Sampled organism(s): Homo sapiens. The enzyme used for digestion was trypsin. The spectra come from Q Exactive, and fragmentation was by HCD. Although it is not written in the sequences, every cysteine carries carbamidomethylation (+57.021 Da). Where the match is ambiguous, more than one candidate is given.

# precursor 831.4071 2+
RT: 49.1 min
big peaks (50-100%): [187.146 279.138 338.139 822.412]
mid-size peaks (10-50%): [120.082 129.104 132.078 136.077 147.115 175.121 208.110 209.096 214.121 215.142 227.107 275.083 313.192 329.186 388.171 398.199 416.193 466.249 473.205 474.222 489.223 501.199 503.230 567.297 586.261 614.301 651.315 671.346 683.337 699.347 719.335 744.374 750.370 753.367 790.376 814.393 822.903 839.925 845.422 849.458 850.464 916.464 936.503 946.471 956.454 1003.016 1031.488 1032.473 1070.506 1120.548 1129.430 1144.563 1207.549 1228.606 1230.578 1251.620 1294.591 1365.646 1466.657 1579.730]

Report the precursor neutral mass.
The neutral mass is 1660.800 Da, from (m/z − 1.00728) × 2.

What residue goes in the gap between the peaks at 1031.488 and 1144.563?
Difference 113.075, in line with leucine or isoleucine (L/I) (residue mass 113.084).

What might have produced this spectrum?
* QPEYLDATGGTLHPY (confidence 99%)

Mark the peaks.
immonium Y = 136.077; b2-H2O+ = 208.110; b2-NH3+ = 209.096; y2+ = 279.138; int GGTL = 329.186; b3-NH3+ = 338.139; y3+ = 416.193; b4-NH3+ = 501.199; b13-H2O++ = 683.337; y7+ = 744.374; y8+ = 845.422; y9+ = 916.464; y10+ = 1031.488; b10+ = 1032.473; y11+ = 1144.563; b12-H2O+ = 1228.606; b13-H2O+ = 1365.646

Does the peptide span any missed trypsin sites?
There are none.